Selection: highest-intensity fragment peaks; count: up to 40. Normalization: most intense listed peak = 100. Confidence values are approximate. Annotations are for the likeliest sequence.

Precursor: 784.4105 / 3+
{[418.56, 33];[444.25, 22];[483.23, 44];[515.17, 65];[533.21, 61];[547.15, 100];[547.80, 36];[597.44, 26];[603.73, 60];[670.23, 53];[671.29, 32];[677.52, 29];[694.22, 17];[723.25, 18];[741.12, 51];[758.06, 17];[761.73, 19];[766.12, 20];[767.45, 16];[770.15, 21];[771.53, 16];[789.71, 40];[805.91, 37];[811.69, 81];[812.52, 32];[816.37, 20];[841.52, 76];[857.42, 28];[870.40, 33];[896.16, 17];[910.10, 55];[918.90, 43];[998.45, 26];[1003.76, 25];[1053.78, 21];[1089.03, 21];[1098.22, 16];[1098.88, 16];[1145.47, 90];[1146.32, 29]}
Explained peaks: 533.21 = y5 | 670.23 = y6 | 870.40 = y8 | 998.45 = y9 | 1145.47 = y10 | 694.22 = y12++ | 918.90 = y16++ | 723.25 = b5 | 483.23 = b7++ | 547.15 = b8++ | 603.73 = b9++ | 677.52 = b10++ | 805.91 = b12++ | 841.52 = b13++ | 910.10 = b14++ | 1003.76 = b16++ | 1053.78 = b17++ | 1089.03 = b18++ | 515.17 = b3 or y5-H2O | 741.12 = b11++ or y7 | 1146.32 = y10 M+1
Possible sequences:
  [TMT6plex]-GLDAHLEQIFQEAHGMVAR | high
PTMs: a TMT 6/10/11-plex tag on the N-terminus
Chemical formula: C100[13C]4H164N29[15N]O30S
Theoretical neutral mass: 2350.2055 Da
Error: +1.8 ppm
Intensity explained: 65%
Cleavages seen: 13 of 18
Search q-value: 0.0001
From protein: Spectrin beta chain, erythrocytic (SPTB, P11277)
Position in protein: 688-706
Order not fixed by the main ion series: G1-D3, A4-H5, L6-E7, G15-M16

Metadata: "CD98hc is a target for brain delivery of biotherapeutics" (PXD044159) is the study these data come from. Source organism: Homo sapiens. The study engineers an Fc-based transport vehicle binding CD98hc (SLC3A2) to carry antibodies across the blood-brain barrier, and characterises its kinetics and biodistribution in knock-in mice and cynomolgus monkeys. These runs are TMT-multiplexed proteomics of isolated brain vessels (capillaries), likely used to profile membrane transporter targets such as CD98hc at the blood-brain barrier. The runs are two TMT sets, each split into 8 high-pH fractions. Enzymatic digestion was performed using trypsin. Precursors were fragmented using CID; instrument: Orbitrap Fusion. Low-resolution MS/MS; allow 0.5 m/z on fragment masses.